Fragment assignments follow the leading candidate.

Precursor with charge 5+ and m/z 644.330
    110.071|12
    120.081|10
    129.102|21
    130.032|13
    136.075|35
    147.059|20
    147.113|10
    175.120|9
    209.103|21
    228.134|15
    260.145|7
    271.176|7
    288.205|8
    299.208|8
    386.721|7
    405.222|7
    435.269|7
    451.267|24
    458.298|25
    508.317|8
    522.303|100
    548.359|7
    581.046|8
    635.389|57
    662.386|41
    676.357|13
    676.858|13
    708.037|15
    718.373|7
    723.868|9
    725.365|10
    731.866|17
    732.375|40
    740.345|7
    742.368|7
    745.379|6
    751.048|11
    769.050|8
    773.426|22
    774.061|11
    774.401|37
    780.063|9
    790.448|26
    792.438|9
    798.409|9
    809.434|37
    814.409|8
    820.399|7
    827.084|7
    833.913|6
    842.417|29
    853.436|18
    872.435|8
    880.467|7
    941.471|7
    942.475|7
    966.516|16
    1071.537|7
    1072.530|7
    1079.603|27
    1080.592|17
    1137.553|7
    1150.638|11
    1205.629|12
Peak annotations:
y1 175.120
y2 288.205
y3 451.267
y4 522.303
y5 635.389
y6 809.434
y6(2+) 405.222
y7 880.467
b19(3+) 708.037
b20(3+) 751.048
b21(3+) 780.063
y2-17 271.176
b17-18(2+) 966.516
PHIHLM[+15.9949] internal 745.379
immonium H 110.071
immonium Y 136.075
Potential peptides:
#1 NSKPVHTTILNPHIHLM[+15.9949]GDESAC[+71.0371]IAYIR (very weak, 35%)
Precursor neutral mass: 3216.614 Da

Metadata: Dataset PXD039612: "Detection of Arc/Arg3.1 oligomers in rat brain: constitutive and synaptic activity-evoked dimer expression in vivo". The analysed material came from Rattus norvegicus. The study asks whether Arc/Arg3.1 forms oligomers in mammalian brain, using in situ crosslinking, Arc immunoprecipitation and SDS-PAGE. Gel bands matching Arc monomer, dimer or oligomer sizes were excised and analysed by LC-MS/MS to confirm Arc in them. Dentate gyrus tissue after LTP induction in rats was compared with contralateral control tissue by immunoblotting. The proteins underwent trypsin digestion. Instrument: Orbitrap Exploris 480 (fragmentation by HCD).